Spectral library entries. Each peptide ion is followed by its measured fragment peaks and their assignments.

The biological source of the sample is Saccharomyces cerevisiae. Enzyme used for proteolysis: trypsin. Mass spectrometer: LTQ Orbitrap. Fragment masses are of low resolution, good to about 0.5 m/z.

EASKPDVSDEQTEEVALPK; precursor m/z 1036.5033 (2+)
> 398.1  4 <b4-H2O>
> 428.3  4 <y4>
> 527.4  6 <y5>
> 610.5  9 <b6-H2O>
> 628.2  4 <b6>
> 656.6  4 <y6>
> 691.3  5
> 709.4  13 <b7-H2O>
> 727.6  4 <b7>
> 755.5  6
> 764.4  6
> 813.8  8
> 829.1  8 <y15 2+>
> 849.4  8 <b16-H2O 2+>
> 893.1  10 <y16 2+>
> 911.4  21 <b9-H2O>
> 929.4  12 <b9>
> 936.5  10 <y17 2+>
> 972.1  9 <y18 2+>
> 1014.5  7 <y9>
> 1017.6  20
> 1018.7  45
> 1027.7  6 <parent-H2O 2+>
> 1143.6  29 <y10>
> 1229.5  5
> 1258.6  7 <y11>
> 1345.8  30 <y12>
> 1398.5  5 <b13-H2O>
> 1444.6  25 <y13>
> 1527.6  4 <b14-H2O>
> 1541.7  3 <y14-H2O>
> 1545.5  3 <b14>
> 1626.7  7 <b15-H2O>
> 1628.8  5
> 1656.8  100 <y15>
> 1697.7  9 <b16-H2O>
> 1715.8  3 <b16>
> 1792.8  10
> 1810.8  38 <b17-H2O>
> 1828.8  26 <b17>
Est. probability: 99%